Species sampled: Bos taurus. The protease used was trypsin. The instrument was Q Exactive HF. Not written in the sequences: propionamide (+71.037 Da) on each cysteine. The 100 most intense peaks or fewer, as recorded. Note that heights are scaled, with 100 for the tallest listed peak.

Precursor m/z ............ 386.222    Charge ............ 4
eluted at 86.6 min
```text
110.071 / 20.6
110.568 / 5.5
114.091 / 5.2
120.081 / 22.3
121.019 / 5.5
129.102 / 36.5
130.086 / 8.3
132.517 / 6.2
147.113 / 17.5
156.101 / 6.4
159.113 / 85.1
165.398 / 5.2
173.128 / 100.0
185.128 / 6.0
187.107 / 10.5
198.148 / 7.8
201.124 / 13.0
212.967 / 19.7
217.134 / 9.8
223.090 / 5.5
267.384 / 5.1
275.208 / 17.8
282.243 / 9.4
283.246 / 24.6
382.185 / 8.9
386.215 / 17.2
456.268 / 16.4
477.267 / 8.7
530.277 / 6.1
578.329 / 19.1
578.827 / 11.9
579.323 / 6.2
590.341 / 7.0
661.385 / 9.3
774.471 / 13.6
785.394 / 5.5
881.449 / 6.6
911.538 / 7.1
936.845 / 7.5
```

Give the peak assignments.
147.113 y1, 275.208 y2, 477.267 y4, 661.385 y6, 774.471 y7, 911.538 y8, 456.268 y8++, 578.329 y10++, 201.124 b2, 129.102 y1-H2O, 130.086 y1-NH3, 187.107 y3-NH3++, 173.128 a2, 185.128 internal LA, 382.185 internal PFH, 110.071 immonium H, 120.081 immonium F, 578.827 y10++ isotope

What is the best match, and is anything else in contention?
TVSVPFHLALSDKK - 0.99